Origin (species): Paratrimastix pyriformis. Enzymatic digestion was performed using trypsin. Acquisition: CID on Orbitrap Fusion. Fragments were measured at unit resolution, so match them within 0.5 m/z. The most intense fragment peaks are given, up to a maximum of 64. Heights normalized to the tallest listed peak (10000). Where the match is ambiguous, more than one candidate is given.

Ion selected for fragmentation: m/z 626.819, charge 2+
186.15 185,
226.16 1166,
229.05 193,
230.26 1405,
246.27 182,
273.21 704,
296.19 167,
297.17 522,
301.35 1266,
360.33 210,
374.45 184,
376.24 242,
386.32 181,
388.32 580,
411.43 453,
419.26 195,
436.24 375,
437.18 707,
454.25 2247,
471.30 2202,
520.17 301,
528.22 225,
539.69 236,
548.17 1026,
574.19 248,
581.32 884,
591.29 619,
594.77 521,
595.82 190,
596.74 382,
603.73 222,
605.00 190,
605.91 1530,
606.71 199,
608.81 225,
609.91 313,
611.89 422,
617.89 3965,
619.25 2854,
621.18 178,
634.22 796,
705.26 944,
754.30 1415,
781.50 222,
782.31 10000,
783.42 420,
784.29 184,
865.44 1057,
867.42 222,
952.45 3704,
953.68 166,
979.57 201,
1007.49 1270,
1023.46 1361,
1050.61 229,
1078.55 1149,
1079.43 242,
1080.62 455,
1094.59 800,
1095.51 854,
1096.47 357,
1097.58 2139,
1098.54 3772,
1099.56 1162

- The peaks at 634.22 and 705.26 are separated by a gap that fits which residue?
  The separation is 71.04, consistent with alanine (A) at residue mass 71.04.

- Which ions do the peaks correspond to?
    273.21 a1
  301.35 b1
  360.33 a2
  388.32 b2
  454.25 y4-NH3
  471.30 y4
  520.17 a3
  548.17 b3
  591.29 a4
  617.89 parent-H2O 2+
  619.25 b4
  634.22 y5
  705.26 y6
  754.30 a5
  782.31 b5
  783.42 b5 isotope
  865.44 y7
  952.45 y8
  979.57 a7
  1007.49 b7
  1050.61 a8
  1078.55 b8
  1079.43 b8 isotope

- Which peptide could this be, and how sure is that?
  {"(+229.16)-ASC(+57.02)AYPQAR": "near certain, 99%"}

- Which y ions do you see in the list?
  y4, y5, y6, y7 and y8.

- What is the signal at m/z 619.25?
  The signal at m/z 619.25 is annotated b4: the first 4 residues (ASCA), charge 1+.